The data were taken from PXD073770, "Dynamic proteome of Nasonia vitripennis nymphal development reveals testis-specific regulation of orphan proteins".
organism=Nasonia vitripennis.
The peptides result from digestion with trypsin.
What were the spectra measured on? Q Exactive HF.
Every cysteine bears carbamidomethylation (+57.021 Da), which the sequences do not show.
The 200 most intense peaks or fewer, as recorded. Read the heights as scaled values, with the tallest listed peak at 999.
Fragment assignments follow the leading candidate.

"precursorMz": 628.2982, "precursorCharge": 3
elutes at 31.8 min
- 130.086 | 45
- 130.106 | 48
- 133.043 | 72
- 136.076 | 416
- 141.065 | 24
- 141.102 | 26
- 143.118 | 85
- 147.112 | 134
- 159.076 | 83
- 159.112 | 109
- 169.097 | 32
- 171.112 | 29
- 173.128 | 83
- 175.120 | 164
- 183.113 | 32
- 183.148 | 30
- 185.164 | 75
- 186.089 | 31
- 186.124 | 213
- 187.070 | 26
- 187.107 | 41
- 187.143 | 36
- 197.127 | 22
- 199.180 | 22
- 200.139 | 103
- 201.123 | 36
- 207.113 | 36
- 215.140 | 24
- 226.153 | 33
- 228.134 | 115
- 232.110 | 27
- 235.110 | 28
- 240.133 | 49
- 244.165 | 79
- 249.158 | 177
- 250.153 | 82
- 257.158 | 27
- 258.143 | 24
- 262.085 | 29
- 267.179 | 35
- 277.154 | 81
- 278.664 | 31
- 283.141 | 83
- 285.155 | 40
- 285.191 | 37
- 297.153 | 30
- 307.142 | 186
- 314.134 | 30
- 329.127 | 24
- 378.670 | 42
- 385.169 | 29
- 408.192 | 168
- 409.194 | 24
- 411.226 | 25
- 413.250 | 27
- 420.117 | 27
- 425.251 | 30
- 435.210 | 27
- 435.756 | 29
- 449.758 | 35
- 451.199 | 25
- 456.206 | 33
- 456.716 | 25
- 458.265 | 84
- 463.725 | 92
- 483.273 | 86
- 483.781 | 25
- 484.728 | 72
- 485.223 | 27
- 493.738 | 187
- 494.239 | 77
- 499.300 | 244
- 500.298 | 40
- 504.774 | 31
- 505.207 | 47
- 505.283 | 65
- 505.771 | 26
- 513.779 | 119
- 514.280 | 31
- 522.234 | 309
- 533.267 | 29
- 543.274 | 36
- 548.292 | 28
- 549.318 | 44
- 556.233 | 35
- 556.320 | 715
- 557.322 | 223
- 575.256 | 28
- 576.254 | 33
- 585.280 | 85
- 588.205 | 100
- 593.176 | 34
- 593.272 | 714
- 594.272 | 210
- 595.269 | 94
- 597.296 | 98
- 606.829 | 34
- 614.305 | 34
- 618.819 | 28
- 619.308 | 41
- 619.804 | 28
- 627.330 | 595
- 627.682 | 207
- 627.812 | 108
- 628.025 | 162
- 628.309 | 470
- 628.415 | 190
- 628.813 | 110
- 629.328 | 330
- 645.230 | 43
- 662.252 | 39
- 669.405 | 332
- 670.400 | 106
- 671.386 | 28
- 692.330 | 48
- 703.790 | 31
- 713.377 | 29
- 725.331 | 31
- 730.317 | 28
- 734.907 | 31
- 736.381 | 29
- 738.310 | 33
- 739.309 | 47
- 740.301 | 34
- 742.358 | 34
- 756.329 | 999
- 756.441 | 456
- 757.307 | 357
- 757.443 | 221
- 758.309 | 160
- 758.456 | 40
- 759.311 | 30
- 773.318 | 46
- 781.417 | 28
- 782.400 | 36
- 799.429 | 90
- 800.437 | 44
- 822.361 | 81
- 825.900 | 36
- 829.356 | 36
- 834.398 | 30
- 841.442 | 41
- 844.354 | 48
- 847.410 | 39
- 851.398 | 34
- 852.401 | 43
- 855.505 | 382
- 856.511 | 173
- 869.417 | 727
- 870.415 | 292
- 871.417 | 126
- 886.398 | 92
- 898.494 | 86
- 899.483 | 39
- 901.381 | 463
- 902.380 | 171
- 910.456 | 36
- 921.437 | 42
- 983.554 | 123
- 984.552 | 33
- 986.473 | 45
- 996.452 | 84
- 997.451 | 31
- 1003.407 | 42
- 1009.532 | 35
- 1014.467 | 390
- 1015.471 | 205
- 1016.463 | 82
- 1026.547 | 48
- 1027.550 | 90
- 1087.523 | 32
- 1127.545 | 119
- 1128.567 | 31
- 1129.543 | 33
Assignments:
m/z 130.09: y1-NH3+
m/z 133.04: C(cam) immonium
m/z 136.08: Y immonium
m/z 143.12: int. GI-CO
m/z 147.11: y1+
m/z 169.10: b4-NH3++
m/z 171.11: int. GI
m/z 186.09: int. AN
m/z 200.14: int. AK
m/z 226.15: int. KP
m/z 240.13: b3-NH3+
m/z 249.16: int. LY-CO
m/z 257.16: b3+
m/z 262.09: int. TC
m/z 277.15: int. LY
m/z 307.14: y2+
m/z 329.13: int. PAC
m/z 378.67: y6++
m/z 408.19: y3+
m/z 409.19: y3+ isotope
m/z 420.12: int. CGSD
m/z 425.25: b5+
m/z 435.21: y7++
m/z 451.20: b10++
m/z 505.21: y4-NH3+
m/z 522.23: y4+
m/z 575.26: y5-H2O+
m/z 585.28: b6+
m/z 588.21: int. PACGSD
m/z 593.27: y5+
m/z 594.27: y5+ isotope
m/z 739.31: y6-NH3+
m/z 756.33: y6+
m/z 844.35: b9+
m/z 851.40: y7-H2O+
m/z 869.42: y7+
m/z 870.42: y7+ isotope
m/z 871.42: y7+ 2nd isotope
m/z 901.38: b10+
m/z 902.38: b10+ isotope
m/z 986.47: a11+
m/z 996.45: b11-H2O+
m/z 997.45: b11-H2O+ isotope
m/z 1014.47: b11+
m/z 1015.47: b11+ isotope
m/z 1127.55: b12+
What it could be:
  GAKPACGSDGILYANTCK [0.99]
Modified residues: only the fixed ones
Elemental formula: C78H127N23O27S2
Calculated monoisotopic mass: 1881.8713 Da
Error: +0.8 ppm
Intensity explained: 40%
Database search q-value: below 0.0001
Source protein: Kazal-like domain-containing protein (100118593, A0A7M7HE12)
Species: Nasonia vitripennis
Probably mixed in: GKVQKEEVQVSLGPQVR (3+), giving y1+ 175.12, b2+ 186.12, b3+ 285.19, b4+ 413.25, y4+ 499.30, y5+ 556.32, y6+ 669.41, b7+ 799.43, y8+ 855.51, b8+ 898.49